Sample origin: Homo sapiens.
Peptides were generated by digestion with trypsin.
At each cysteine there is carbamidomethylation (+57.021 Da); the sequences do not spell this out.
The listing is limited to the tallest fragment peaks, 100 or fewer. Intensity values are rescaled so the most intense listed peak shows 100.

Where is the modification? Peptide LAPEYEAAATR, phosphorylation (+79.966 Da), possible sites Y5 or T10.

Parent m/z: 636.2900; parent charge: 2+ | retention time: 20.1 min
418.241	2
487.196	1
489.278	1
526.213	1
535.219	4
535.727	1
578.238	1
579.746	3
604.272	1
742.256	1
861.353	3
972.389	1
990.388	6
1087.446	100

Site = Y5; peptide = LAPEY[Phospho]EAAATR. The site that agrees with y4 at 418.241 and y5 at 489.278 is Y5 and not T10.

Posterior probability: 99%
Annotation:
ion	m/z
y4	418.241
y5	489.278
y9-H2O^2+	535.219
y10^2+	579.746
y7	861.353
y8-H2O	972.389
y8	990.388
y9	1087.446